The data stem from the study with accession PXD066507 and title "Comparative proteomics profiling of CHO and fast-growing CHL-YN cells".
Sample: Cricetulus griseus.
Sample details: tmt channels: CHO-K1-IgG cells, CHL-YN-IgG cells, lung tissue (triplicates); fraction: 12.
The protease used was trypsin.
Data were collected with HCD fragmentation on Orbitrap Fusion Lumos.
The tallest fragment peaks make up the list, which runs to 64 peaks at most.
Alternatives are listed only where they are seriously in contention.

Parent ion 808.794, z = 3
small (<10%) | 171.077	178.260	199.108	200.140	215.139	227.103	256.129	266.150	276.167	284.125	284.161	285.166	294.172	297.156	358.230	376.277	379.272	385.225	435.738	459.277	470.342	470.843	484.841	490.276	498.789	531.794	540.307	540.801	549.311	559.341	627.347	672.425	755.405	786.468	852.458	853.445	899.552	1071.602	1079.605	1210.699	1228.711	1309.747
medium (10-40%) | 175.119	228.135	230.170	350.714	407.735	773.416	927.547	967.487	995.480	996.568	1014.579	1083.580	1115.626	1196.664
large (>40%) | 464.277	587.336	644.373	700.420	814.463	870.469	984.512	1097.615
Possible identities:
  [+229.1629]-QTQLNLSTLLVNPEGPTLTR, probability 99%
Modifications: a TMT 6/10/11-plex tag on the N-terminus
Matched intensity: 77%
From protein: Fatty acid synthase (Fasn, G3GXD7)
Protein positions: 2206-2225
Species: Cricetulus griseus
Order not shown by the fragments: G15-L18
Assigned peaks: {"y1+": 175.119, "internal PT": 199.108, "internal LN-CO": 200.140, "internal TL": 215.139, "internal PE": 227.103, "internal LN": 228.135, "tag ion": 230.170, "internal GPT": 256.129, "y2+": 276.167, "internal PEG": 284.125, "b1+": 358.230, "y8++": 435.738, "b2+": 459.277, "a3+": 559.341, "b3+": 587.336, "y6-NH3+": 627.347, "y6+": 644.373, "a4+": 672.425, "b4+": 700.420, "y7-H2O+": 755.405, "y7+": 773.416, "a5+": 786.468, "b5+": 814.463, "y8-H2O+": 852.458, "y8-NH3+": 853.445, "y8+": 870.469, "a6+": 899.552, "b6+": 927.547, "y9-NH3+": 967.487, "y9+": 984.512, "b7-H2O+": 996.568, "b7+": 1014.579, "y10+": 1083.580, "b8-H2O+": 1097.615, "b8+": 1115.626, "y11+": 1196.664, "b9-H2O+": 1210.699, "b9+": 1228.711, "y12+": 1309.747}